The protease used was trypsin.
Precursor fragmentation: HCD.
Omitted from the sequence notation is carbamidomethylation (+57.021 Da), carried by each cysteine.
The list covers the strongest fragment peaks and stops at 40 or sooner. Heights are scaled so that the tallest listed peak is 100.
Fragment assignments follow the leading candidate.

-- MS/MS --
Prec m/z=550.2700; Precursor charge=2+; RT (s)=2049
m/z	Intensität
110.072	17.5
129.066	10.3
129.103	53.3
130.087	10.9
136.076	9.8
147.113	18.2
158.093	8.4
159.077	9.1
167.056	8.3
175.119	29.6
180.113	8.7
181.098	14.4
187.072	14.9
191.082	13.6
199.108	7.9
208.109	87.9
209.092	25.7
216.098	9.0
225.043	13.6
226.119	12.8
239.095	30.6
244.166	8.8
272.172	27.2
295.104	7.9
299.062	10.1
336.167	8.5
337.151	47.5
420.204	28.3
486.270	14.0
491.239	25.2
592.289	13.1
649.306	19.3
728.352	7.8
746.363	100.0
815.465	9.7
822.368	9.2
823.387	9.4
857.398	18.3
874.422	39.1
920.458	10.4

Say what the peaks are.
internal AG = 129.066 | y1-17 = 158.093 | internal GT = 159.077 | y1 = 175.119 | b2-18 = 208.109 | b2-17 = 209.092 | b2 = 226.119 | b3-18 = 336.167 | b3-17 = 337.151 | y4 = 420.204 | y5 = 491.239 | y6 = 592.289 | y7 = 649.306 | y8-18 = 728.352 | y8 = 746.363 | y9-17 = 857.398 | y9 = 874.422

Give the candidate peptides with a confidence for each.
QPQPGTAGGMR
Certainty: 0.99

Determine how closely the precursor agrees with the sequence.
We calculate m/z 550.2693, so the error is +1.3 ppm.